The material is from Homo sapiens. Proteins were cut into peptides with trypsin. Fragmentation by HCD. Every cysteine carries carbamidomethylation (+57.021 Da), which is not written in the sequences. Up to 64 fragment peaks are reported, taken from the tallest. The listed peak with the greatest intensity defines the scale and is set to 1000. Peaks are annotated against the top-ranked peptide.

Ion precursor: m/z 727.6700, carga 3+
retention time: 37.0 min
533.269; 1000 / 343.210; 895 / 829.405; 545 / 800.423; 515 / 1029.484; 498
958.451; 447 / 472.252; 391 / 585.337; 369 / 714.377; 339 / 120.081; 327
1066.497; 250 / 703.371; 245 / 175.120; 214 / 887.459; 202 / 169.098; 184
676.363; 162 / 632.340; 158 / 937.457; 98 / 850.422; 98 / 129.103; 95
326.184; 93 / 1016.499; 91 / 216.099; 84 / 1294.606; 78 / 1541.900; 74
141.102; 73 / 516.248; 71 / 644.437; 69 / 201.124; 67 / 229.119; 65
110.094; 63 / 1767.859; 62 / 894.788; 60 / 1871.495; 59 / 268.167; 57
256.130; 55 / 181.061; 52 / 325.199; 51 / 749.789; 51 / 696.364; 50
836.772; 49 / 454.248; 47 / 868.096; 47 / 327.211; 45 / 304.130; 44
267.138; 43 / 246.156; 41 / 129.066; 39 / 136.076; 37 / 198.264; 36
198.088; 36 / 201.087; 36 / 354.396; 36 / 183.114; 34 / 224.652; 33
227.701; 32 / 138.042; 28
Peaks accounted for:
y1 +R 175.120
y2 +A 246.156
y3 +P 343.210
y4 +E 472.252
y5 +L 585.337
y6 +E 714.377
y7 +D 829.405
y8 +E 958.451
y9 +A 1029.484
b2 +VE 229.119
b7 850.422
b8 +S 937.457
y3-H2O 325.199
y3-NH3 326.184
y6-H2O 696.364
a2 201.124
internal PA-CO 141.102
internal PA 169.098
internal NT-H2O 198.088
internal AE 201.087
internal NT 216.099
imm F 120.081
Match: VEKNTMFSSQAEDELEPAR - 90%
Mods: none
Formula: C91H145N25O35S
Mass error: -8.0 ppm
Explained intensity: 55%
Protein: Protein MCM10 homolog (MCM10, Q7L590)
Protein positions: 698-716
Organism: Homo sapiens
Residues whose order the peaks leave open: V1-E2, K3-F7, S9-Q10